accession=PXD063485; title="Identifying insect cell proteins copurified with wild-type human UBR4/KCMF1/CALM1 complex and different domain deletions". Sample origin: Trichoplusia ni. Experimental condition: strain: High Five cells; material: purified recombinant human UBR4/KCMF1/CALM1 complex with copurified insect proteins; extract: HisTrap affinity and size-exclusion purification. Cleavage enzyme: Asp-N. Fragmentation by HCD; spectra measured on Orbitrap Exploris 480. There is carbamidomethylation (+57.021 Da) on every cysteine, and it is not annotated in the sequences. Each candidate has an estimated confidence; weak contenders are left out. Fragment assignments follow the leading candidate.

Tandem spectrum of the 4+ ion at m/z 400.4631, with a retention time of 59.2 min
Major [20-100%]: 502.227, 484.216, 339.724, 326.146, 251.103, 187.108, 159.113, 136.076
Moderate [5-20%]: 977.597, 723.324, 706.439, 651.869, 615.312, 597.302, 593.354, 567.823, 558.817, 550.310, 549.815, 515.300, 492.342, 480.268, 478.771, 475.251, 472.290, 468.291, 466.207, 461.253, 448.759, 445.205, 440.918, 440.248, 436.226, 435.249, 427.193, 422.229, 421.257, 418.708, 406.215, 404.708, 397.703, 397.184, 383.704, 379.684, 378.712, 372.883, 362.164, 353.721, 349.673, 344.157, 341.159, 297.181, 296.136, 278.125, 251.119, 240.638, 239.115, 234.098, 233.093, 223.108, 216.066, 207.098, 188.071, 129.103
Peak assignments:
136.076,Imm-Y
159.113,int. SV-28
187.108,int. SV
207.098,y2
223.108,y4(2+)
239.115,int. TH
251.103,a2
278.125,int. GTH-18
296.136,int. GTH
326.146,y3-18
344.157,y3
379.684,b6(2+)
397.184,int. GTHT
427.193,y4-18
436.226,b7(2+)
440.918,y12(3+)
445.205,y4
480.268,int. SVHR
484.216,y5-18
502.227,y5
558.817,y10-18(2+)
567.823,y10(2+)
597.302,y6-18
615.312,y6
651.869,y12-18(2+)
Possible peptides:
#1 DYSVHRLILGTHTS (near certain)
Modifications: none | Calculated monoisotopic mass: 1597.8213 Da | Precursor mass error: +1.3 ppm | Bonds covered: 9 of 13 | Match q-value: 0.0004 | Protein's organism: Trichoplusia ni | Measured neutral mass: 1597.823 Da | Order not fixed by the main ion series: D1-Y2, S3-V4, H5-R6, T13-S14